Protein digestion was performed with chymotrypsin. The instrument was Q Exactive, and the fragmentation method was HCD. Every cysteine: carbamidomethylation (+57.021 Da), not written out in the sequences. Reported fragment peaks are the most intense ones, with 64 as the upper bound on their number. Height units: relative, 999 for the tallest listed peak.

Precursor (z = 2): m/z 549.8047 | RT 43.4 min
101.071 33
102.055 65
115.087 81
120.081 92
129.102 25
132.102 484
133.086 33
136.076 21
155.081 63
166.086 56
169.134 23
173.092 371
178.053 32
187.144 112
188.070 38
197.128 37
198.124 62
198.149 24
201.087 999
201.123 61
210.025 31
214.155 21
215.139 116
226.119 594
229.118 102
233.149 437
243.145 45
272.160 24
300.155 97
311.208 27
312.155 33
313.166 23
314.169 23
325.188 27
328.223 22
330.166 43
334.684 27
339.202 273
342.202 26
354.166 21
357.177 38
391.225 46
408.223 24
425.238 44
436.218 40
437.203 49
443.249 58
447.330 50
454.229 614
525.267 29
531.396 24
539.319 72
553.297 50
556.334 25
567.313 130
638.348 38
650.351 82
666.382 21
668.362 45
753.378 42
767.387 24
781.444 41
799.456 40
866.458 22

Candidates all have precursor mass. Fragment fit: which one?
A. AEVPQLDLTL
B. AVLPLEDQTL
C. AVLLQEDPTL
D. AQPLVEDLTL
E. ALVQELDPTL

It is A, AEVPQLDLTL.

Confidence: high, 99%
Peak labels: imm(Q) = 101.07 | imm(E) = 102.06 | y1 = 132.10 | int. VP-CO = 169.13 | a2 = 173.09 | int. VP = 197.13 | int. PQ-CO = 198.12 | b2 = 201.09 | int. EV-CO = 201.12 | y2-H2O = 215.14 | int. PQ = 226.12 | int. EV = 229.12 | y2 = 233.15 | a3 = 272.16 | b3 = 300.16 | int. DLT-H2O = 312.16 | int. VPQ = 325.19 | y3-H2O = 328.22 | int. DLT = 330.17 | int. PQL = 339.20 | int. LDL = 342.20 | int. QLD = 357.18 | y4-H2O = 443.25 | int. EVPQ = 454.23 | b5 = 525.27 | y5-H2O = 556.33 | int. PQLDL = 567.31 | b6 = 638.35 | int. PQLDLT = 668.36 | b7 = 753.38 | y7-H2O = 781.44 | y7 = 799.46 | b8 = 866.46